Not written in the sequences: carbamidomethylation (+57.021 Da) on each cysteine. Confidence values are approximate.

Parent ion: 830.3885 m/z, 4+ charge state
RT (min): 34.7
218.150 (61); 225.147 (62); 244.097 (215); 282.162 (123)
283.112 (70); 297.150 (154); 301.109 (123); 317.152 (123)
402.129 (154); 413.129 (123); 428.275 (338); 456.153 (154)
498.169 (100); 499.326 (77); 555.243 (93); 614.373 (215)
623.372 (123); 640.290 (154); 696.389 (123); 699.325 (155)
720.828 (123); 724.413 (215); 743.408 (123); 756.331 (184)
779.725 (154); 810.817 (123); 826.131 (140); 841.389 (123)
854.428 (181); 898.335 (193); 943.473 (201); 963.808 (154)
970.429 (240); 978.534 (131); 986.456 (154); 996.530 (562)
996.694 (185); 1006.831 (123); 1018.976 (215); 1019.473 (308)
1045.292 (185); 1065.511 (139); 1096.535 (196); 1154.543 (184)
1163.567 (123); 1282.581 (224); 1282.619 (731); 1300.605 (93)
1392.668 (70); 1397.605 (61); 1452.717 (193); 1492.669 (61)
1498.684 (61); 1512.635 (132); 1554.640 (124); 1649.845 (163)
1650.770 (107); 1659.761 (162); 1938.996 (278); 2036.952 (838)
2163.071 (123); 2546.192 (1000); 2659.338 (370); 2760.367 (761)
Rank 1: GENEETLGRPAQPPSAGETPHS[+79.9663]PGVEDAPIAK (strong, 90%)
Monoisotopic mass: 3317.5201 Da | Precursor mass error: +1.4 ppm | Matched intensity: 54% | Bonds covered: 15 of 31 | From protein: LIM domain and actin-binding protein 1 (Lima1, F1LR10) | Position in protein: 467-498 | Measured neutral mass: 3317.525 Da | Stretches of unproven order: G1-N3, G8-R9, P10-A11, P14-E18, H21-S22, P23-D27, A28-I30, A31-K32
Assignments: 218.150 -> y2 | 301.109 -> b3 | 413.129 -> b4-NH3 | 499.326 -> y5 | 699.325 -> y13++ | 826.131 -> p-NH3++++ | 963.808 -> y28+++ | 970.429 -> y19++ | 978.534 -> y10-H2O | 986.456 -> b9 | 996.530 -> y10 | 1006.831 -> y29+++ | 1018.976 -> y20++ | 1019.473 -> y20++ isotope | 1065.511 -> b10-H2O | 1154.543 -> b11 | 1282.581 -> y12-H2O | 1282.619 -> b12 | 1300.605 -> y12 | 1498.684 -> y14 | 2036.952 -> y20 | 2546.192 -> y25 | 2659.338 -> y26 | 2760.367 -> y27

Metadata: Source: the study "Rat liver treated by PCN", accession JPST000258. Taxon: Rattus rattus. Conditions of this sample: material: liver. The proteins underwent trypsin digestion. Recorded on TripleTOF 5600.